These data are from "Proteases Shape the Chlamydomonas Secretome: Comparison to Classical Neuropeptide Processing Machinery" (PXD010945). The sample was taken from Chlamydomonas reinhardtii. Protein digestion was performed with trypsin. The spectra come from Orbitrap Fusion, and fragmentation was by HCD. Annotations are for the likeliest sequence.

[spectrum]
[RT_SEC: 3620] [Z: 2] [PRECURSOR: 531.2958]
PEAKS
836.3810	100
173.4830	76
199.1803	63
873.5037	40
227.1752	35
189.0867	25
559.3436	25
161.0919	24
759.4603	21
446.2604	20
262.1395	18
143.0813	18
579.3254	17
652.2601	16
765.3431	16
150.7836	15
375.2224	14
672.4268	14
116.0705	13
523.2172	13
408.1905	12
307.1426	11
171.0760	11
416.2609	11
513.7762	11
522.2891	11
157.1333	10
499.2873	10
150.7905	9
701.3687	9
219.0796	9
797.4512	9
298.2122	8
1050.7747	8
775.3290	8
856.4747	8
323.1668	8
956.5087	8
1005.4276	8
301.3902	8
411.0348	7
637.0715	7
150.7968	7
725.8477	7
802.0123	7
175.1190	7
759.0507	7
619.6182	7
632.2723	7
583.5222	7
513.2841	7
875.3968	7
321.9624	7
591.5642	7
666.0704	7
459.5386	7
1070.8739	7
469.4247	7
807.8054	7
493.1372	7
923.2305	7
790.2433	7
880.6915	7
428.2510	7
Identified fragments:
262.14 y2
375.22 y3
446.26 y4
559.34 y5
672.43 y6
759.46 y7
873.50 y8
189.09 b2
428.25 y4-H2O
856.47 y8-NH3
171.08 b2-H2O
161.09 a2
522.29 precursor-H2O(2+)
298.21 LIA internal
First choice: STNSLIAIDK [0.99]
Elemental formula: C45H80N12O17
Theoretical neutral mass: 1060.5764 Da
Precursor error: +0.6 ppm
Matched intensity: 26%
Bond coverage: 7 of 9
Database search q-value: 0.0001
From protein: non-specific serine/threonine protein kinase (CHLRE_06g306800v5, A0A2K3DRH0)
Location: 113-122
Neutral mass: 1060.577 Da
Stretches of unproven order: S1-T2, D9-K10